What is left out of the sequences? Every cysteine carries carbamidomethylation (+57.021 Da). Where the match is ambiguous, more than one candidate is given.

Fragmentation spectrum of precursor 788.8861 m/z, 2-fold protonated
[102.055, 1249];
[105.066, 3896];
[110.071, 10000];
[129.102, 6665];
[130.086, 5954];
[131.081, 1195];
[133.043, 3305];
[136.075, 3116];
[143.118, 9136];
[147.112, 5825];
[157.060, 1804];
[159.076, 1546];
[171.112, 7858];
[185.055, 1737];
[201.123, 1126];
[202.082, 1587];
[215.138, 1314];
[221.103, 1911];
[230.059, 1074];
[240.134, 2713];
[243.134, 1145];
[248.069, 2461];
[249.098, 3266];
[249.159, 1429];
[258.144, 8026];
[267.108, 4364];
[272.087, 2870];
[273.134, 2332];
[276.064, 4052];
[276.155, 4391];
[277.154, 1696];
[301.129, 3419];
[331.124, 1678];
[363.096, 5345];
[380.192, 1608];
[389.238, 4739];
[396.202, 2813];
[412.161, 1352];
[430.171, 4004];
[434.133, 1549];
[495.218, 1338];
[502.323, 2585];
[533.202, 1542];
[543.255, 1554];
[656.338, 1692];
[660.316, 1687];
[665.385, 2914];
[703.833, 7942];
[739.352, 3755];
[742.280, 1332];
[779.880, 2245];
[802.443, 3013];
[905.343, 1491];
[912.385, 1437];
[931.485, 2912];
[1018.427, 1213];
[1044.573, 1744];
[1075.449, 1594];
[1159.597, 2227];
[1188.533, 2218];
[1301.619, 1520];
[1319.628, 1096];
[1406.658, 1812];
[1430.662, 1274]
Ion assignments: 102.055 (imm E), 110.071 (imm H), 129.102 (y1-H2O), 130.086 (y1-NH3), 131.081 (int. AS-CO), 133.043 (imm C(cam)), 136.075 (imm Y), 143.118 (a2), 147.112 (y1), 159.076 (int. AS), 171.112 (b2), 215.138 (int. IE-CO), 230.059 (int. SC-H2O), 240.134 (b3-H2O), 243.134 (int. IE), 248.069 (int. SC), 249.098 (int. EH-H2O), 249.159 (int. YL-CO), 258.144 (b3), 267.108 (int. EH), 273.134 (int. HY-CO), 276.064 (int. CD), 276.155 (y2), 277.154 (int. YL), 301.129 (int. HY), 363.096 (int. SCD), 380.192 (int. IEH), 389.238 (y3), 412.161 (int. EHY-H2O), 430.171 (int. EHY), 434.133 (int. ASCD), 495.218 (int. DIEH), 502.323 (y4), 533.202 (b5), 543.255 (int. IEHY), 660.316 (y10^2), 665.385 (y5), 703.833 (y11^2), 739.352 (y12^2), 779.880 (parent-H2O^2), 802.443 (y6), 912.385 (b8), 931.485 (y7), 1044.573 (y8), 1075.449 (b9), 1159.597 (y9), 1188.533 (b10), 1301.619 (b11), 1319.628 (y10), 1406.658 (y11), 1430.662 (b12)
Proposed peptide: VASCDIEHYLLEK, 99%
Monoisotopic mass: 1575.7603 Da | Explained intensity: 87% | Bonds covered: 12 of 12 | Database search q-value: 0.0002 | Precursor neutral mass: 1575.758 Da | Order not fixed by the main ion series: none

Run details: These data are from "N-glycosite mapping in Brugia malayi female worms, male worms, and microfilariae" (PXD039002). Sample species: Brugia malayi. For digestion, trypsin was used. Acquisition: HCD on Q Exactive.